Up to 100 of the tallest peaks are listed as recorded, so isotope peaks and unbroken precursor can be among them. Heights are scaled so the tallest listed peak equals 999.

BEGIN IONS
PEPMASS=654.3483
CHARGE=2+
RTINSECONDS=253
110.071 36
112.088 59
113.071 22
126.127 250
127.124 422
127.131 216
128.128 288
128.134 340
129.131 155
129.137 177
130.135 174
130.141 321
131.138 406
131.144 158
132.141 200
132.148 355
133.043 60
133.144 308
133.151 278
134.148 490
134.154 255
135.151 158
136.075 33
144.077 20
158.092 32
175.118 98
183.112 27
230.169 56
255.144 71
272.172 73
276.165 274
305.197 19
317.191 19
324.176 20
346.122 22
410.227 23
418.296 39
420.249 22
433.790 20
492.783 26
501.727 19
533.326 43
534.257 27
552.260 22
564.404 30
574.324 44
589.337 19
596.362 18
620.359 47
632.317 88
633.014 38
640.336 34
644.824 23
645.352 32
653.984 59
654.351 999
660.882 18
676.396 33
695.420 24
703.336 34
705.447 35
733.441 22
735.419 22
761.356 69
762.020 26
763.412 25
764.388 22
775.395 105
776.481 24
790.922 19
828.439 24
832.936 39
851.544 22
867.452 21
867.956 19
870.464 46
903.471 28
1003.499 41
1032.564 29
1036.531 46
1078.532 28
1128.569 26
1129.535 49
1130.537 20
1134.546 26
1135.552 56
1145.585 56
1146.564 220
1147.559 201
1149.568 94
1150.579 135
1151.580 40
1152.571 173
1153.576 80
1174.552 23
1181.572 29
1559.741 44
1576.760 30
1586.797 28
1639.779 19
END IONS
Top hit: (+304.21)-LEESLC(+57.02)PR
Match confidence: near certain, 99%
Modified residues: a TMTpro tag on the N-terminus and carbamidomethylation on C6
Error: -4.2 ppm
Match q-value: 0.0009
Source protein: E3 ubiquitin-protein ligase TRIM47 (TRIM47, Q96LD4)
Protein positions: 177-184
Protein's organism: Homo sapiens
Neutral mass: 1306.682 Da
Ions assigned:
654.351	parent++
134.148	reporter
127.124	reporter
131.138	reporter
132.148	reporter
128.134	reporter
130.141	reporter
133.144	reporter
128.128	reporter
133.151	reporter
134.154	reporter
126.127	reporter
127.131	reporter
132.141	reporter
129.137	reporter
130.135	reporter
131.144	reporter
135.151	reporter
129.131	reporter
175.118	y1
632.317	y5
272.172	y2
255.144	y2-NH3
761.356	y6
133.043	imm. C(cam)
112.088	imm. R-NH3
1036.531	b6
418.296	b1
158.092	y1-NH3
645.352	parent-H2O++
763.412	b4
735.419	a4

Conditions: Species sampled: Homo sapiens. Sample conditions: run type: fraction series; material: spinal cord tissue; extract: high-pH reversed-phase peptide fraction; fraction: 62. The digest was prepared with trypsin. Spectra were recorded on Orbitrap Astral using HCD fragmentation.